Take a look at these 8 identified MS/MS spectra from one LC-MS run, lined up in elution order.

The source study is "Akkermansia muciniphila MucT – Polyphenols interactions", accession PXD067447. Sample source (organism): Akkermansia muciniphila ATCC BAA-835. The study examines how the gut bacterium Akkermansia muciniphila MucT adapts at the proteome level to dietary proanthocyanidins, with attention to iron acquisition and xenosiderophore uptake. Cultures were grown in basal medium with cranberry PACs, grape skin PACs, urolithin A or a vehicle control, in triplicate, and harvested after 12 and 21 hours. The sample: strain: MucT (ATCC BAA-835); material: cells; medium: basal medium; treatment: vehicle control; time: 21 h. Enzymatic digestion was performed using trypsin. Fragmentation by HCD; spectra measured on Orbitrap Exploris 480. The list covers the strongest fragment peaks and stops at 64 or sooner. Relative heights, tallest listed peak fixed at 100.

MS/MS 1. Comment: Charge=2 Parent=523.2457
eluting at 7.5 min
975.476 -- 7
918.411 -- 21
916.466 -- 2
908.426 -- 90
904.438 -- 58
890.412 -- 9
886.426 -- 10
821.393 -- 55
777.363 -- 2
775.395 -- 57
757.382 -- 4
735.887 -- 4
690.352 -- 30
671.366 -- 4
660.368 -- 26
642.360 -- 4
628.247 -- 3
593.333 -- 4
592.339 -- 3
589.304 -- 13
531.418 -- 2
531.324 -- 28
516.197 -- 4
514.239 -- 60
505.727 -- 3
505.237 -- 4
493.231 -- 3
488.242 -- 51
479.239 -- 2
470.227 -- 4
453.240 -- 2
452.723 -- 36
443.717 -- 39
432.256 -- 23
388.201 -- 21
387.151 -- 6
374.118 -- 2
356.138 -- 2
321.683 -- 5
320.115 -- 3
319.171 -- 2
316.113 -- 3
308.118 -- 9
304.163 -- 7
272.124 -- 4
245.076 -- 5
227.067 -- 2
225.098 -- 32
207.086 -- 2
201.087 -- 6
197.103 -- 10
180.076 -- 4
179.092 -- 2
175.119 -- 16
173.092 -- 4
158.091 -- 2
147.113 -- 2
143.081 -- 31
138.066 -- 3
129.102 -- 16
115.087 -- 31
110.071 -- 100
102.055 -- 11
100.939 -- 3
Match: HSMTGNVSGR (confidence 0.99)
Precursor error: -0.2 ppm | Bonds covered: 7 of 9 | Protein match: DUF58 domain-containing protein (Amuc_2120, B2UPQ1) | Protein positions: 21-30
Annotated peaks:
975.476 -- 7 <?>
918.411 -- 21 <?>
916.466 -- 2 <?>
908.426 -- 90 <y9>
904.438 -- 58 <?>
890.412 -- 9 <y9-18>
886.426 -- 10 <?>
821.393 -- 55 <y8>
777.363 -- 2 <?>
775.395 -- 57 <?>
757.382 -- 4 <?>
735.887 -- 4 <?>
690.352 -- 30 <y7>
671.366 -- 4 <?>
660.368 -- 26 <?>
642.360 -- 4 <?>
628.247 -- 3 <b6>
593.333 -- 4 <?>
592.339 -- 3 <?>
589.304 -- 13 <y6>
531.418 -- 2 <?>
531.324 -- 28 <?>
516.197 -- 4 <?>
514.239 -- 60 <p-18(2+)>
505.727 -- 3 <?>
505.237 -- 4 <?>
493.231 -- 3 <?>
488.242 -- 51 <?>
479.239 -- 2 <?>
470.227 -- 4 <?>
453.240 -- 2 <?>
452.723 -- 36 <?>
443.717 -- 39 <?>
432.256 -- 23 <?>
388.201 -- 21 <?>
387.151 -- 6 <?>
374.118 -- 2 <?>
356.138 -- 2 <b3>
321.683 -- 5 <?>
320.115 -- 3 <?>
319.171 -- 2 <y3>
316.113 -- 3 <?>
308.118 -- 9 <?>
304.163 -- 7 <?>
272.124 -- 4 <?>
245.076 -- 5 <?>
227.067 -- 2 <?>
225.098 -- 32 <b2>
207.086 -- 2 <b2-18>
201.087 -- 6 <?>
197.103 -- 10 <a2>
180.076 -- 4 <?>
179.092 -- 2 <?>
175.119 -- 16 <y1>
173.092 -- 4 <?>
158.091 -- 2 <y1-17>
147.113 -- 2 <?>
143.081 -- 31 <?>
138.066 -- 3 <?>
129.102 -- 16 <?>
115.087 -- 31 <?>
110.071 -- 100 <imm H>
102.055 -- 11 <?>
100.939 -- 3 <?>
Looks chimeric with: AAEDEVKER (2+, m/z 523.76): b2 143.081, b3 272.124, y2 304.163, b4 387.151, y3 432.256, y4 531.324, y5 660.368, y6 775.395, y7 904.438, y8 975.476

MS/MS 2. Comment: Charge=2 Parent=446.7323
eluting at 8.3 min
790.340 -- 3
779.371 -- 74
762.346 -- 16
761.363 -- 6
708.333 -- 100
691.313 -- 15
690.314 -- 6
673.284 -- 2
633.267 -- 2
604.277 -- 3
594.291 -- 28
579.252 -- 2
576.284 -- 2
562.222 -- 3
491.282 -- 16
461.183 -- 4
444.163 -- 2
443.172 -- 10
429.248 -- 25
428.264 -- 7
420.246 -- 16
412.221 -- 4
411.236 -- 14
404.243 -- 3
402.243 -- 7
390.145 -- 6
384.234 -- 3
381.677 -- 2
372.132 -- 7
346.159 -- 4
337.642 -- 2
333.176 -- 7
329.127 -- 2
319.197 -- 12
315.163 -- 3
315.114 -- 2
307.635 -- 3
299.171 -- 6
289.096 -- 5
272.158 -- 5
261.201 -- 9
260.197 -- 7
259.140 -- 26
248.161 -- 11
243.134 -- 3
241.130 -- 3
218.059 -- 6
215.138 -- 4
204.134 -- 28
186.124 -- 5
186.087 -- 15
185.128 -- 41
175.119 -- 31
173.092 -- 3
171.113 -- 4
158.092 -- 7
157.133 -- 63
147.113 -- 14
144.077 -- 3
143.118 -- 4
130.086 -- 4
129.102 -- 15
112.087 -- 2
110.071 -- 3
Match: LANCATATK (confidence 0.99)
Precursor error: +1.8 ppm | Bonds covered: 8 of 8 | Protein match: Large ribosomal subunit protein uL18 (rplR, B2UQM6) | Protein positions: 68-76
Annotated peaks:
790.340 -- 3 <?>
779.371 -- 74 <y8>
762.346 -- 16 <y8-17>
761.363 -- 6 <y8-18>
708.333 -- 100 <y7>
691.313 -- 15 <y7-17>
690.314 -- 6 <?>
673.284 -- 2 <?>
633.267 -- 2 <?>
604.277 -- 3 <?>
594.291 -- 28 <y6>
579.252 -- 2 <?>
576.284 -- 2 <y6-18>
562.222 -- 3 <?>
491.282 -- 16 <y5>
461.183 -- 4 <?>
444.163 -- 2 <?>
443.172 -- 10 <?>
429.248 -- 25 <?>
428.264 -- 7 <?>
420.246 -- 16 <y4>
412.221 -- 4 <?>
411.236 -- 14 <?>
404.243 -- 3 <?>
402.243 -- 7 <?>
390.145 -- 6 <internal-NCAT>
384.234 -- 3 <?>
381.677 -- 2 <y8-17(2+)>
372.132 -- 7 <?>
346.159 -- 4 <y7-17(2+)>
337.642 -- 2 <?>
333.176 -- 7 <?>
329.127 -- 2 <?>
319.197 -- 12 <y3>
315.163 -- 3 <?>
315.114 -- 2 <?>
307.635 -- 3 <?>
299.171 -- 6 <b3>
289.096 -- 5 <internal-ANC>
272.158 -- 5 <?>
261.201 -- 9 <?>
260.197 -- 7 <?>
259.140 -- 26 <?>
248.161 -- 11 <y2>
243.134 -- 3 <?>
241.130 -- 3 <?>
218.059 -- 6 <internal-NC>
215.138 -- 4 <?>
204.134 -- 28 <?>
186.124 -- 5 <?>
186.087 -- 15 <internal-AN>
185.128 -- 41 <b2>
175.119 -- 31 <?>
173.092 -- 3 <internal-AT>
171.113 -- 4 <?>
158.092 -- 7 <internal-AN-28>
157.133 -- 63 <a2>
147.113 -- 14 <y1>
144.077 -- 3 <?>
143.118 -- 4 <?>
130.086 -- 4 <y1-17>
129.102 -- 15 <y1-18>
112.087 -- 2 <?>
110.071 -- 3 <?>

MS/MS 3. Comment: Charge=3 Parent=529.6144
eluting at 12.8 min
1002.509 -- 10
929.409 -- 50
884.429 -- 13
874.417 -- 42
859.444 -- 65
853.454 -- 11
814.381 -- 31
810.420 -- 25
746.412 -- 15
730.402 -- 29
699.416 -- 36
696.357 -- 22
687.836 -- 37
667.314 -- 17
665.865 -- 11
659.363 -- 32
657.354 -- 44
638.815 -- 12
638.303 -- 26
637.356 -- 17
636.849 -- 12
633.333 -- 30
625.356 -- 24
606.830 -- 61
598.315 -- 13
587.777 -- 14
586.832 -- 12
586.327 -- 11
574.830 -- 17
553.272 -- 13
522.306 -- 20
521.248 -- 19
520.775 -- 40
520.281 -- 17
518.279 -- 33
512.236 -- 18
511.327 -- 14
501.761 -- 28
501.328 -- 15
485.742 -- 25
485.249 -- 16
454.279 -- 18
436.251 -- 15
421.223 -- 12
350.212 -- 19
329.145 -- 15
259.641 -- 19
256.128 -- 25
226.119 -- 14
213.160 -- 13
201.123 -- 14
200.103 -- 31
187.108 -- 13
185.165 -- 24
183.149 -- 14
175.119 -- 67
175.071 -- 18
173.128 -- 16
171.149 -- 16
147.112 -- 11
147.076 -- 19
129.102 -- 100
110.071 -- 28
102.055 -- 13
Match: SSVTPLKGGAGNPVM[+15.9949]R (confidence 0.99)
Precursor error: -2.0 ppm | Bonds covered: 8 of 15 | Protein match: Trypsin-like protein serine protease typically periplasmic contain C-terminal PDZ domain-like protein (Amuc_0670, B2UPX2) | Protein positions: 204-219
Annotated peaks:
1002.509 -- 10 <y10>
929.409 -- 50 <?>
884.429 -- 13 <?>
874.417 -- 42 <y9>
859.444 -- 65 <?>
853.454 -- 11 <?>
814.381 -- 31 <?>
810.420 -- 25 <y9-64>
746.412 -- 15 <?>
730.402 -- 29 <?>
699.416 -- 36 <?>
696.357 -- 22 <?>
687.836 -- 37 <?>
667.314 -- 17 <?>
665.865 -- 11 <?>
659.363 -- 32 <?>
657.354 -- 44 <y13(2+)>
638.815 -- 12 <?>
638.303 -- 26 <?>
637.356 -- 17 <?>
636.849 -- 12 <?>
633.333 -- 30 <?>
625.356 -- 24 <y13-64(2+)>
606.830 -- 61 <y12(2+)>
598.315 -- 13 <y12-17(2+)>
587.777 -- 14 <?>
586.832 -- 12 <?>
586.327 -- 11 <?>
574.830 -- 17 <y12-64(2+)>
553.272 -- 13 <?>
522.306 -- 20 <?>
521.248 -- 19 <?>
520.775 -- 40 <?>
520.281 -- 17 <?>
518.279 -- 33 <y4>
512.236 -- 18 <?>
511.327 -- 14 <?>
501.761 -- 28 <y10(2+)>
501.328 -- 15 <?>
485.742 -- 25 <?>
485.249 -- 16 <?>
454.279 -- 18 <y4-64>
436.251 -- 15 <?>
421.223 -- 12 <y3>
350.212 -- 19 <?>
329.145 -- 15 <?>
259.641 -- 19 <y4(2+)>
256.128 -- 25 <b3-18>
226.119 -- 14 <?>
213.160 -- 13 <?>
201.123 -- 14 <?>
200.103 -- 31 <?>
187.108 -- 13 <?>
185.165 -- 24 <?>
183.149 -- 14 <?>
175.119 -- 67 <y1>
175.071 -- 18 <b2>
173.128 -- 16 <?>
171.149 -- 16 <?>
147.112 -- 11 <?>
147.076 -- 19 <a2>
129.102 -- 100 <?>
110.071 -- 28 <?>
102.055 -- 13 <?>

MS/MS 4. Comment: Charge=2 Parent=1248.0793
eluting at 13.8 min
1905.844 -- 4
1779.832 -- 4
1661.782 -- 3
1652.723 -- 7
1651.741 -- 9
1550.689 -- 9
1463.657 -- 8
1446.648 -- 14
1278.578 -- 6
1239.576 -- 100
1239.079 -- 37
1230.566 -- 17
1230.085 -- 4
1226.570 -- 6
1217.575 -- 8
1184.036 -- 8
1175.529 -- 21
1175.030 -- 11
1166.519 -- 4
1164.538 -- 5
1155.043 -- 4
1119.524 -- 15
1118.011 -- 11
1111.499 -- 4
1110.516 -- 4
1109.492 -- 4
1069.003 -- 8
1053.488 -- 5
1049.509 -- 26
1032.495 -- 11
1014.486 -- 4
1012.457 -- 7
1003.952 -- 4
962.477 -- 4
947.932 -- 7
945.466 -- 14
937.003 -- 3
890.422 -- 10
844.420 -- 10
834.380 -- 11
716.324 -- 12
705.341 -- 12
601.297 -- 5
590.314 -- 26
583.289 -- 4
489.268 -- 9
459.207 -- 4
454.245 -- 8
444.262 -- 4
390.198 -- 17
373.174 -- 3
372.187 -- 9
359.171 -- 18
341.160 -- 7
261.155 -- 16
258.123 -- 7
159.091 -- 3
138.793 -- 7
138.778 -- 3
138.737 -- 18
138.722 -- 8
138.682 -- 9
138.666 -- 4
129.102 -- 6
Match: WATIEDKTSGQNDSKEDTVENK (confidence 0.99)
Precursor error: -0.8 ppm | Bonds covered: 20 of 21 | Protein match: Glycoside hydrolase family 2 sugar binding (Amuc_0290, B2UMS6) | Protein positions: 131-152
Annotated peaks:
1905.844 -- 4 <b17>
1779.832 -- 4 <y16>
1661.782 -- 3 <b15>
1652.723 -- 7 <?>
1651.741 -- 9 <y15>
1550.689 -- 9 <y14>
1463.657 -- 8 <y13>
1446.648 -- 14 <b13>
1278.578 -- 6 <y11>
1239.576 -- 100 <p-17(2+)>
1239.079 -- 37 <p-18(2+)>
1230.566 -- 17 <?>
1230.085 -- 4 <?>
1226.570 -- 6 <?>
1217.575 -- 8 <b11>
1184.036 -- 8 <?>
1175.529 -- 21 <b21(2+) 13C>
1175.030 -- 11 <b21(2+)>
1166.519 -- 4 <b21-17(2+)>
1164.538 -- 5 <y10>
1155.043 -- 4 <y21(2+)>
1119.524 -- 15 <y20(2+)>
1118.011 -- 11 <b20(2+)>
1111.499 -- 4 <?>
1110.516 -- 4 <y20-18(2+)>
1109.492 -- 4 <b20-17(2+)>
1069.003 -- 8 <y19(2+)>
1053.488 -- 5 <b19(2+)>
1049.509 -- 26 <y9>
1032.495 -- 11 <b9>
1014.486 -- 4 <b9-18>
1012.457 -- 7 <y18(2+)>
1003.952 -- 4 <b18(2+)>
962.477 -- 4 <y8>
947.932 -- 7 <y17(2+)>
945.466 -- 14 <b8>
937.003 -- 3 <?>
890.422 -- 10 <y16(2+)>
844.420 -- 10 <b7>
834.380 -- 11 <y7>
716.324 -- 12 <b6>
705.341 -- 12 <y6>
601.297 -- 5 <b5>
590.314 -- 26 <y5>
583.289 -- 4 <b5-18>
489.268 -- 9 <y4>
459.207 -- 4 <internal-TIED>
454.245 -- 8 <b4-18>
444.262 -- 4 <?>
390.198 -- 17 <y3>
373.174 -- 3 <y3-17>
372.187 -- 9 <y3-18>
359.171 -- 18 <b3>
341.160 -- 7 <b3-18>
261.155 -- 16 <y2>
258.123 -- 7 <b2>
159.091 -- 3 <imm W>
138.793 -- 7 <?>
138.778 -- 3 <?>
138.737 -- 18 <?>
138.722 -- 8 <?>
138.682 -- 9 <?>
138.666 -- 4 <?>
129.102 -- 6 <y1-18>

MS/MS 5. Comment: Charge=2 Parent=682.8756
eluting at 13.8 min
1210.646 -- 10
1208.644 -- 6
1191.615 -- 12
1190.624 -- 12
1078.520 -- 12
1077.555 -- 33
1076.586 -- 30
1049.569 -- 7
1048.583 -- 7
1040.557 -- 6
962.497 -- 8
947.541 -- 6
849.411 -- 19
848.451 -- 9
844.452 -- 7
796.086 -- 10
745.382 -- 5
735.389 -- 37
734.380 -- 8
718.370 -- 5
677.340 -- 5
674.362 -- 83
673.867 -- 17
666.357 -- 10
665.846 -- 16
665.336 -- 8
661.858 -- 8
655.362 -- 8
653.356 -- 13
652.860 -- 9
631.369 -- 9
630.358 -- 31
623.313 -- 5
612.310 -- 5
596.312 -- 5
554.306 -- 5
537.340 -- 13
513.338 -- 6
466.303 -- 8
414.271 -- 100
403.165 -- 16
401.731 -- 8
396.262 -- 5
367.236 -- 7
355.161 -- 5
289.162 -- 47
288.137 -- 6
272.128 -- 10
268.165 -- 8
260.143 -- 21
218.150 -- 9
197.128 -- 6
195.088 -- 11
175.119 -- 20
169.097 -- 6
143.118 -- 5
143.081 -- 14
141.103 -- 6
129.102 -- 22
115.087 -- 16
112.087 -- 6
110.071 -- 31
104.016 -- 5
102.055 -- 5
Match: HGIGRVDIVENR (confidence 0.99)
Precursor error: +3.4 ppm | Bonds covered: 7 of 11 | Protein match: Argininosuccinate synthase (argG, B2UP27) | Protein positions: 278-289
Annotated peaks:
1210.646 -- 10 <y11-17>
1208.644 -- 6 <?>
1191.615 -- 12 <?>
1190.624 -- 12 <b11>
1078.520 -- 12 <?>
1077.555 -- 33 <?>
1076.586 -- 30 <b10>
1049.569 -- 7 <?>
1048.583 -- 7 <a10>
1040.557 -- 6 <y9-17>
962.497 -- 8 <?>
947.541 -- 6 <b9>
849.411 -- 19 <?>
848.451 -- 9 <?>
844.452 -- 7 <y7>
796.086 -- 10 <?>
745.382 -- 5 <y6>
735.389 -- 37 <b7>
734.380 -- 8 <?>
718.370 -- 5 <b7-17>
677.340 -- 5 <?>
674.362 -- 83 <p-17(2+)>
673.867 -- 17 <p-18(2+)>
666.357 -- 10 <?>
665.846 -- 16 <?>
665.336 -- 8 <?>
661.858 -- 8 <?>
655.362 -- 8 <?>
653.356 -- 13 <?>
652.860 -- 9 <?>
631.369 -- 9 <?>
630.358 -- 31 <y5>
623.313 -- 5 <?>
612.310 -- 5 <?>
596.312 -- 5 <?>
554.306 -- 5 <?>
537.340 -- 13 <?>
513.338 -- 6 <?>
466.303 -- 8 <?>
414.271 -- 100 <?>
403.165 -- 16 <?>
401.731 -- 8 <?>
396.262 -- 5 <?>
367.236 -- 7 <?>
355.161 -- 5 <?>
289.162 -- 47 <y2>
288.137 -- 6 <?>
272.128 -- 10 <?>
268.165 -- 8 <?>
260.143 -- 21 <?>
218.150 -- 9 <?>
197.128 -- 6 <?>
195.088 -- 11 <b2>
175.119 -- 20 <y1>
169.097 -- 6 <?>
143.118 -- 5 <?>
143.081 -- 14 <?>
141.103 -- 6 <?>
129.102 -- 22 <?>
115.087 -- 16 <?>
112.087 -- 6 <imm R-17>
110.071 -- 31 <imm H>
104.016 -- 5 <?>
102.055 -- 5 <imm E>

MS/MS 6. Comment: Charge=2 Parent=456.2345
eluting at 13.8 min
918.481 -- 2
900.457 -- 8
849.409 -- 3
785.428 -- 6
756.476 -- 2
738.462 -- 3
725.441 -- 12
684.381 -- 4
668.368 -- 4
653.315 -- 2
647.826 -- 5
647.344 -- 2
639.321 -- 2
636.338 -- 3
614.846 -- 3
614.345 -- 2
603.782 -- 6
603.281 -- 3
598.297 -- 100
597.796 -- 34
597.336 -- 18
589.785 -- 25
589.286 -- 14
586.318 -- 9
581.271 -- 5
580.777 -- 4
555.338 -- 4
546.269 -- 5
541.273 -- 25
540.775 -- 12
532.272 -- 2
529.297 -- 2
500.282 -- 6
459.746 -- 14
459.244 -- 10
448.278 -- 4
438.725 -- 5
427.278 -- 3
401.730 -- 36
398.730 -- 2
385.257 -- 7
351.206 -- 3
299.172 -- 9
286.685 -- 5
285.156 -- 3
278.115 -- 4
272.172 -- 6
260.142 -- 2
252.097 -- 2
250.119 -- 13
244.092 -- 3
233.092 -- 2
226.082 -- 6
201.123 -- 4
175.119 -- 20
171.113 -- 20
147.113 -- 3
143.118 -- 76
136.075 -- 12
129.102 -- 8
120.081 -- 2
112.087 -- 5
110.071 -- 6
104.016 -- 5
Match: ENAPDIPR (confidence 0.90)
Precursor error: +3.9 ppm | Bonds covered: 6 of 7 | Protein match: Uncharacterized protein (Amuc_0352, B2UMY5) | Protein positions: 94-101
Annotated peaks:
918.481 -- 2 <?>
900.457 -- 8 <?>
849.409 -- 3 <?>
785.428 -- 6 <?>
756.476 -- 2 <?>
738.462 -- 3 <?>
725.441 -- 12 <?>
684.381 -- 4 <?>
668.368 -- 4 <y6>
653.315 -- 2 <?>
647.826 -- 5 <?>
647.344 -- 2 <?>
639.321 -- 2 <?>
636.338 -- 3 <?>
614.846 -- 3 <?>
614.345 -- 2 <?>
603.782 -- 6 <?>
603.281 -- 3 <?>
598.297 -- 100 <?>
597.796 -- 34 <?>
597.336 -- 18 <y5>
589.785 -- 25 <?>
589.286 -- 14 <?>
586.318 -- 9 <?>
581.271 -- 5 <?>
580.777 -- 4 <?>
555.338 -- 4 <?>
546.269 -- 5 <?>
541.273 -- 25 <?>
540.775 -- 12 <?>
532.272 -- 2 <?>
529.297 -- 2 <?>
500.282 -- 6 <y4>
459.746 -- 14 <?>
459.244 -- 10 <?>
448.278 -- 4 <?>
438.725 -- 5 <?>
427.278 -- 3 <?>
401.730 -- 36 <?>
398.730 -- 2 <?>
385.257 -- 7 <y3>
351.206 -- 3 <?>
299.172 -- 9 <y5(2+)>
286.685 -- 5 <?>
285.156 -- 3 <?>
278.115 -- 4 <?>
272.172 -- 6 <y2>
260.142 -- 2 <?>
252.097 -- 2 <?>
250.119 -- 13 <?>
244.092 -- 3 <b2>
233.092 -- 2 <?>
226.082 -- 6 <b2-18>
201.123 -- 4 <?>
175.119 -- 20 <y1>
171.113 -- 20 <?>
147.113 -- 3 <?>
143.118 -- 76 <?>
136.075 -- 12 <?>
129.102 -- 8 <?>
120.081 -- 2 <?>
112.087 -- 5 <imm R-17>
110.071 -- 6 <?>
104.016 -- 5 <?>

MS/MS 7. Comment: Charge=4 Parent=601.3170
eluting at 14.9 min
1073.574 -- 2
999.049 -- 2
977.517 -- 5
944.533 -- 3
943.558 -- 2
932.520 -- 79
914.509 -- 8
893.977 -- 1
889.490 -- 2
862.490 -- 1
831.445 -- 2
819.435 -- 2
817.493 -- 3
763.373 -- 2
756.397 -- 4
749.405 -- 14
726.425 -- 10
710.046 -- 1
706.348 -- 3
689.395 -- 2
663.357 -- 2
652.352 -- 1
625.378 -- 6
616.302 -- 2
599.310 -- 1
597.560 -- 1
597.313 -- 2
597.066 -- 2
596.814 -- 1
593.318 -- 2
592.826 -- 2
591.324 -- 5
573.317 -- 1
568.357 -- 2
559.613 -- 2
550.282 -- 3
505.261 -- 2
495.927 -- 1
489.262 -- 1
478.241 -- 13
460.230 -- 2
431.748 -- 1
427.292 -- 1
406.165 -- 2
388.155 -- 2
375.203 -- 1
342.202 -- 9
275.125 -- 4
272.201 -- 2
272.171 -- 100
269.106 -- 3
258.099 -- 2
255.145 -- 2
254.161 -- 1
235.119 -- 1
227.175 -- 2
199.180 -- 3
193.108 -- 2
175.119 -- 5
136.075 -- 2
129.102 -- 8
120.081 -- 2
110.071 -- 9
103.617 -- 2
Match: HHMPIFKWKGNHYTGPARPK (confidence 0.99)
Precursor error: +0.4 ppm | Bonds covered: 11 of 19 | Protein match: Uncharacterized protein (Amuc_1704, B2UMG6) | Protein positions: 359-378
Annotated peaks:
1073.574 -- 2 <?>
999.049 -- 2 <y17(2+)>
977.517 -- 5 <?>
944.533 -- 3 <?>
943.558 -- 2 <?>
932.520 -- 79 <?>
914.509 -- 8 <?>
893.977 -- 1 <y15(2+)>
889.490 -- 2 <y8>
862.490 -- 1 <?>
831.445 -- 2 <?>
819.435 -- 2 <?>
817.493 -- 3 <?>
763.373 -- 2 <b6>
756.397 -- 4 <y13(2+)>
749.405 -- 14 <?>
726.425 -- 10 <y7>
710.046 -- 1 <y18(3+)>
706.348 -- 3 <?>
689.395 -- 2 <?>
663.357 -- 2 <y12(2+)>
652.352 -- 1 <?>
625.378 -- 6 <y6>
616.302 -- 2 <b5>
599.310 -- 1 <y11(2+)>
597.560 -- 1 <p-17(4+) 13C2>
597.313 -- 2 <p-17(4+) 13C>
597.066 -- 2 <p-17(4+)>
596.814 -- 1 <p-18(4+)>
593.318 -- 2 <?>
592.826 -- 2 <?>
591.324 -- 5 <?>
573.317 -- 1 <?>
568.357 -- 2 <y5>
559.613 -- 2 <b13(3+)>
550.282 -- 3 <?>
505.261 -- 2 <b12(3+)>
495.927 -- 1 <?>
489.262 -- 1 <?>
478.241 -- 13 <?>
460.230 -- 2 <?>
431.748 -- 1 <?>
427.292 -- 1 <?>
406.165 -- 2 <b3>
388.155 -- 2 <b3-18>
375.203 -- 1 <?>
342.202 -- 9 <?>
275.125 -- 4 <b2>
272.201 -- 2 <?>
272.171 -- 100 <?>
269.106 -- 3 <?>
258.099 -- 2 <?>
255.145 -- 2 <?>
254.161 -- 1 <?>
235.119 -- 1 <?>
227.175 -- 2 <?>
199.180 -- 3 <?>
193.108 -- 2 <?>
175.119 -- 5 <?>
136.075 -- 2 <imm Y>
129.102 -- 8 <y1-18>
120.081 -- 2 <imm F>
110.071 -- 9 <imm H>
103.617 -- 2 <?>

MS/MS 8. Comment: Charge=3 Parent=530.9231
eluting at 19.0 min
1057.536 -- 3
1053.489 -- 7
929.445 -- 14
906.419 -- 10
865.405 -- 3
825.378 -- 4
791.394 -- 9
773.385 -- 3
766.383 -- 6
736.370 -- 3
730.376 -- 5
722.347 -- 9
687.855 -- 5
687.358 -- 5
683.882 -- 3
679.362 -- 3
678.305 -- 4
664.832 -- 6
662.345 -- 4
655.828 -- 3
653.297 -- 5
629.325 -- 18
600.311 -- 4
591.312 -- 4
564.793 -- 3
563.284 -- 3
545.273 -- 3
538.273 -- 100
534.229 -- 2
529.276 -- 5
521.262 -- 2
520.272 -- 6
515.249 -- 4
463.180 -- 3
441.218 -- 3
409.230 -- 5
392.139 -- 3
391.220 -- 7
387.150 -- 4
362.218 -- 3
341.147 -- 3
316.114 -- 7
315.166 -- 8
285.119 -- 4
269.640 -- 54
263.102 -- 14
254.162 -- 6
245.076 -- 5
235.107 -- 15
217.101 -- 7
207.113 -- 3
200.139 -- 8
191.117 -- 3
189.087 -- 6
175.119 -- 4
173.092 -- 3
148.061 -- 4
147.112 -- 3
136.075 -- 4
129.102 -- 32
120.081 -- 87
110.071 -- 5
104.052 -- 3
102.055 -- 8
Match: FDEAAKYIDPRHE (confidence 0.99)
Precursor error: +0.0 ppm | Bonds covered: 11 of 12 | Protein match: NIF system FeS cluster assembly NifU N-terminal domain-containing protein (Amuc_1902, B2UNK0) | Protein positions: 218-230
Annotated peaks:
1057.536 -- 3 <y8>
1053.489 -- 7 <b9>
929.445 -- 14 <y7>
906.419 -- 10 <?>
865.405 -- 3 <?>
825.378 -- 4 <b7>
791.394 -- 9 <?>
773.385 -- 3 <?>
766.383 -- 6 <y6>
736.370 -- 3 <?>
730.376 -- 5 <?>
722.347 -- 9 <b12(2+)>
687.855 -- 5 <?>
687.358 -- 5 <?>
683.882 -- 3 <?>
679.362 -- 3 <?>
678.305 -- 4 <?>
664.832 -- 6 <y11(2+)>
662.345 -- 4 <?>
655.828 -- 3 <y11-18(2+)>
653.297 -- 5 <y5>
629.325 -- 18 <?>
600.311 -- 4 <y10(2+)>
591.312 -- 4 <y10-18(2+)>
564.793 -- 3 <y9(2+)>
563.284 -- 3 <?>
545.273 -- 3 <?>
538.273 -- 100 <y4>
534.229 -- 2 <?>
529.276 -- 5 <y8(2+)>
521.262 -- 2 <?>
520.272 -- 6 <internal-KYID>
515.249 -- 4 <?>
463.180 -- 3 <b4>
441.218 -- 3 <y3>
409.230 -- 5 <?>
392.139 -- 3 <b3>
391.220 -- 7 <internal-PRH>
387.150 -- 4 <internal-DEAA>
362.218 -- 3 <?>
341.147 -- 3 <?>
316.114 -- 7 <internal-DEA>
315.166 -- 8 <?>
285.119 -- 4 <y2>
269.640 -- 54 <y4(2+)>
263.102 -- 14 <b2>
254.162 -- 6 <internal-PR>
245.076 -- 5 <internal-DE>
235.107 -- 15 <a2>
217.101 -- 7 <?>
207.113 -- 3 <?>
200.139 -- 8 <internal-AK>
191.117 -- 3 <?>
189.087 -- 6 <?>
175.119 -- 4 <?>
173.092 -- 3 <?>
148.061 -- 4 <y1>
147.112 -- 3 <?>
136.075 -- 4 <imm Y>
129.102 -- 32 <?>
120.081 -- 87 <imm F>
110.071 -- 5 <imm H>
104.052 -- 3 <?>
102.055 -- 8 <imm E>